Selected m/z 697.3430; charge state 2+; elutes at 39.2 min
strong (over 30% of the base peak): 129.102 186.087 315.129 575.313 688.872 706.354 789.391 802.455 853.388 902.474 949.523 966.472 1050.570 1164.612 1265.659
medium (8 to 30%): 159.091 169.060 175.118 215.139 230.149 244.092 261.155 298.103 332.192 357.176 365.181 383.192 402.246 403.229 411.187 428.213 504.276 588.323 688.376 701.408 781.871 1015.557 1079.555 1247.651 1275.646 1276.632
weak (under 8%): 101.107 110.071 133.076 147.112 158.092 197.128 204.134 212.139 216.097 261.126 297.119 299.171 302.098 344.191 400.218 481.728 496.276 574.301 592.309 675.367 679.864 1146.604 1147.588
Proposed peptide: ANEILM[+15.9949]MATAAGGK
Est. probability: 98%
Calculated monoisotopic mass: 1392.6741 Da | Intensity explained: 57% | Cleavages seen: 12 of 13 | Neutral mass: 1392.671 Da | Order not fixed by the main ion series: A1-N2
Annotated peaks: 147.11 [y1], 204.13 [y2], 261.16 [y3], 332.19 [y4], 403.23 [y5], 504.28 [y6], 575.31 [y7], 706.35 [y8], 853.39 [y9], 966.47 [y10], 1079.56 [y11], 186.09 [b2], 315.13 [b3], 428.21 [b4], 129.10 [y1-H2O], 789.39 [y9-CH4SO], 902.47 [y10-CH4SO], 1015.56 [y11-CH4SO], 169.06 [b2-NH3], 297.12 [b3-H2O], 298.10 [b3-NH3], 411.19 [b4-NH3], 158.09 [a2], 400.22 [a4], 216.10 [int. NE-CO], 244.09 [int. NE], 261.13 [int. LM[+15.9949]], 357.18 [int. NEI], 101.11 [imm(K)]
Another precursor seems to contribute: KTNTFTLWNLR/2 at m/z 697.38, with 175.12 [y1], 230.15 [b2], 344.19 [b3], 402.25 [y3], 588.32 [y4], 592.31 [b5], 701.41 [y5], 802.46 [y6], 949.52 [y7], 1050.57 [y8], 1164.61 [y9], 1265.66 [y10]

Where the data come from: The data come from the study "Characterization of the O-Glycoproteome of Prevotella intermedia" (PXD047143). Organism(s): Prevotella intermedia ATCC 25611 = DSM 20706. Recorded for this sample: strain: ATCC 25611. The digestion used trypsin. Instrument: Orbitrap Fusion Lumos.